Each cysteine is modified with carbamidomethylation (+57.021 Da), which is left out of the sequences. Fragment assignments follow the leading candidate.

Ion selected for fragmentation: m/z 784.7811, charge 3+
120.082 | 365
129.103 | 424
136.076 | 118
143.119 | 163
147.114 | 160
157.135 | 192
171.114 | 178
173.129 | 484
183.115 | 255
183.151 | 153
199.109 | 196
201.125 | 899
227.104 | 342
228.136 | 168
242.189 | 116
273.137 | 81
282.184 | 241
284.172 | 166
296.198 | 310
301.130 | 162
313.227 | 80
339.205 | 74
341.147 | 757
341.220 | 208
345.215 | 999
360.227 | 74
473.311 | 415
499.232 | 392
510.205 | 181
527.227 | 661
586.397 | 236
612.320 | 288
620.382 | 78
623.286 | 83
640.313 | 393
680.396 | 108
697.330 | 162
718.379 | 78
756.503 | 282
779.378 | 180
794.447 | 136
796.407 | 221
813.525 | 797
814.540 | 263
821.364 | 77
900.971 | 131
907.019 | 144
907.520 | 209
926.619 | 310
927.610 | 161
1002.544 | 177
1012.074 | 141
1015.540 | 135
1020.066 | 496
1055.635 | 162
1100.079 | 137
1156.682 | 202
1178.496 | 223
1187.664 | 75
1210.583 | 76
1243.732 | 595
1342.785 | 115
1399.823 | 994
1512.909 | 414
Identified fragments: 129.103 (y(1)-H2O), 143.119 (int IG-CO), 147.114 (y(1)), 171.114 (int IG), 173.129 (a(2)), 183.115 (b(2)-H2O), 199.109 (int PT), 201.125 (b(2)), 227.104 (int PE), 228.136 (int LGG), 242.189 (int IK), 273.137 (int NW-CO), 296.198 (b(3)-H2O), 301.130 (int NW), 341.147 (int PEN), 341.220 (int LGGI), 345.215 (y(3)), 473.311 (y(4)), 527.227 (int PENW), 586.397 (y(5)), 640.313 (int PENWI), 697.330 (int PENWIG), 756.503 (y(7)), 813.525 (y(8)), 907.019 (y(17)++), 907.520 (y(17)++ iso1), 926.619 (y(9)), 1020.066 (y(19)++), 1243.732 (y(12)), 1399.823 (y(14)), 1512.909 (y(15))
Top hit: ISIPENWIGVSTELGGIIKPTK
Confidence: high
Mass error: +4.9 ppm
Matched intensity: 69%
Bond coverage: 13 of 21
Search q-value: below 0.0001

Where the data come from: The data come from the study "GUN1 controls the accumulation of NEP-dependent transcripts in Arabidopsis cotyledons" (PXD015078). Sample species: Arabidopsis thaliana. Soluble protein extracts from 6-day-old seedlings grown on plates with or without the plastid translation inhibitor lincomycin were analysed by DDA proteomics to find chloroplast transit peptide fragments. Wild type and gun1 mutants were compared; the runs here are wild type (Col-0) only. The sample: strain: Col-0; genotype: wild type; material: seedlings (cotyledons); treatment: lincomycin; time: 6 days after sowing; extract: soluble protein fraction. The protease here was trypsin. Which instrument? Q Exactive.